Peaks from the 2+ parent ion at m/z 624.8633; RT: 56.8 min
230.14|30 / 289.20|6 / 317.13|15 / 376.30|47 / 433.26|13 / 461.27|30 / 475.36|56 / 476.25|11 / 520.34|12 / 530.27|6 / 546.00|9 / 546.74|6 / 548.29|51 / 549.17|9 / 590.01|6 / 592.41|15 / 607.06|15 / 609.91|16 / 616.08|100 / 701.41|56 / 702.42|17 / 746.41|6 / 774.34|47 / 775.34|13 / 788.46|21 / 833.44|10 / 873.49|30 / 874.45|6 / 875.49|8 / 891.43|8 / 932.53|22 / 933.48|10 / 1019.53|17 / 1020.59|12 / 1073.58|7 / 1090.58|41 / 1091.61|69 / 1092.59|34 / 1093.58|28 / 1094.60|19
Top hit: [TMT6plex]-SGSSPEVK[TMT6plex] (almost certain, 99%)
Modifications: a TMT 6/10/11-plex tag on the N-terminus and a TMT 6/10/11-plex tag on K8
Elemental formula: C48[13C]8H95N11[15N]2O18
Error: -0.5 ppm
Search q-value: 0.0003
From protein: Serine/arginine repetitive matrix protein 2 (SRRM2, Q9UQ35)
Protein positions: 1598-1605
Precursor neutral mass: 1247.712 Da
Ions assigned:
376.30	y1
475.36	y2
701.41	y4
788.46	y5
875.49	y6
932.53	y7
317.13	b1
461.27	b3
548.29	b4
774.34	b6
873.49	b7
530.27	b4-H2O
289.20	a1
433.26	a3
520.34	a4
746.41	a6
616.08	parent-H2O++
476.25	y2 isotope
549.17	b4 isotope
702.42	y4 isotope
775.34	b6 isotope
874.45	b7 isotope
933.48	y7 isotope

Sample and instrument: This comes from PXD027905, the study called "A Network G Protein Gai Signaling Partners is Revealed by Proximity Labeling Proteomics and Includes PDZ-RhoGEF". Species: Homo sapiens. Enzyme used for proteolysis: trypsin. Measured on Orbitrap Fusion (CID). Fragment tolerance: 0.5 m/z.